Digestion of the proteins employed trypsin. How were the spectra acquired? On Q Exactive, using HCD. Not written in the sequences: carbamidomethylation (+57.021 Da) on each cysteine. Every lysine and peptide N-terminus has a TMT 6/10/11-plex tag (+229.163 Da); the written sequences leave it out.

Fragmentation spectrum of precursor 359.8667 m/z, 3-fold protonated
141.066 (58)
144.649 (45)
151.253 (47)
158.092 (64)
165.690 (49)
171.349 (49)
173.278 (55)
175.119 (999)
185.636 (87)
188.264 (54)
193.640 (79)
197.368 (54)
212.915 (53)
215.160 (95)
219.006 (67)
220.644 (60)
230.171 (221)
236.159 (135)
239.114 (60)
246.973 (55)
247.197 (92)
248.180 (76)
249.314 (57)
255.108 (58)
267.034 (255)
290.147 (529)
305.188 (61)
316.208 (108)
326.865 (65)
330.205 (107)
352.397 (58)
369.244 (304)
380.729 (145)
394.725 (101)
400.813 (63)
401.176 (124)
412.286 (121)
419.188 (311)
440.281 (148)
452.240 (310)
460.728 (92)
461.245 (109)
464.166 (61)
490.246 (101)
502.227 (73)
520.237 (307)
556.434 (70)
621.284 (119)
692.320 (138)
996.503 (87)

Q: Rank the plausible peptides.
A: RATTEDR
Confidence: 0.99
Other contenders: none

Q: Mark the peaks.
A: 158.092 = y1-NH3; 175.119 = y1; 193.640 = b1++; 220.644 = b2-NH3++; 230.171 = whole tag; 290.147 = y2; 330.205 = b4++; 394.725 = b5++; 401.176 = y3-H2O; 419.188 = y3; 440.281 = b2-NH3; 452.240 = b6++; 502.227 = y4-H2O; 520.237 = y4; 621.284 = y5; 692.320 = y6